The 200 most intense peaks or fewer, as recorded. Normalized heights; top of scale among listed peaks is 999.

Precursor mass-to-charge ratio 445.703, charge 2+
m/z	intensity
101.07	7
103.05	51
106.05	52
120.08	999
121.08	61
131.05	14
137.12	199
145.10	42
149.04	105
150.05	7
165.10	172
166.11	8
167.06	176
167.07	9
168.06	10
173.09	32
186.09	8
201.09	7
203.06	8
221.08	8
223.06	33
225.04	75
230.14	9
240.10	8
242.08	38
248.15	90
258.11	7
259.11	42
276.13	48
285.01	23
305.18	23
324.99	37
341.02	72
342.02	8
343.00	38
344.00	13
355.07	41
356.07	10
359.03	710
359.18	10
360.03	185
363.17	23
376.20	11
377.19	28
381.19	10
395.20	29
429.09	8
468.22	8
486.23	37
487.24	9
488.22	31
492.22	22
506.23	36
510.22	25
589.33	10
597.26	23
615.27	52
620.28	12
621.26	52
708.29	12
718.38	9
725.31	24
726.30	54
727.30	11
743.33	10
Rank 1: FQEK(+8.01)EDS - 0.80; none of these - 0.20
Precursor neutral mass: 889.391 Da
Peak labels:
- immonium Q, 101.07
- y1, 106.05
- immonium F, 120.08
- immonium F 13C, 121.08
- y2-H2O, 203.06
- y2, 221.08
- b2-NH3, 259.11
- b2, 276.13
- y6-H2O++, 363.17
- int(EK(+8.01)E-H2O), 377.19
- int(K(+8.01)ED), 381.19
- int(EK(+8.01)E), 395.20
- y4-H2O, 468.22
- y4, 486.23
- y5-H2O, 597.26
- y5, 615.27
- y6-H2O, 725.31
- y6-NH3, 726.30
- y6-NH3 13C, 727.30
- y6, 743.33

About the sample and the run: Organism of origin: Homo sapiens. Recorded for this sample: strain: HEK293T; material: nuclear extract pull-down; extract: mononucleosome pull-down, in-gel digest; bait: H2AK119ub1 mononucleosome and unmodified H2A mononucleosome mixed. Digestion was done with trypsin. Instrument: Q Exactive; fragmentation: HCD.